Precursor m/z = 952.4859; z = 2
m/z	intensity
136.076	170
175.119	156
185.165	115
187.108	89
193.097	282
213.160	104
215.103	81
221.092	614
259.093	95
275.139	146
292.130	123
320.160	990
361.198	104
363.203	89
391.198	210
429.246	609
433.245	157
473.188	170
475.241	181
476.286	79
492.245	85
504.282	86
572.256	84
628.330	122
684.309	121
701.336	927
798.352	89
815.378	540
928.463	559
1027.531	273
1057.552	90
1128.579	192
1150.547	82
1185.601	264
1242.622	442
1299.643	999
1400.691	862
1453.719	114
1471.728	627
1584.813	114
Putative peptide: GYVIATGGGTVLNPENWR
Confidence in the match: high, 99%
Error: -0.8 ppm
Share of listed intensity explained: 82%
Bond coverage: 15 of 17
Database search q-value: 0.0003
Precursor neutral mass: 1902.957 Da
Residues the ladder does not order: G1-Y2, P14-E15
Annotated peaks:
Imm-Y	136.076
y1	175.119
VI-CO internal	185.165
a2	193.097
VI internal	213.160
b2	221.092
b3	320.160
y2	361.198
b4	433.245
y3	475.241
a5	476.286
b5	504.282
y5-NH3	684.309
y5	701.336
y6-NH3	798.352
y6	815.378
y7	928.463
y8	1027.531
y9	1128.579
y10	1185.601
y11	1242.622
y12	1299.643
y13	1400.691
y14-H2O	1453.719
y14	1471.728
y15	1584.813

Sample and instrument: Cleavage enzyme: trypsin. The fragmentation method was HCD, and the measurements were made on Orbitrap Exploris 480.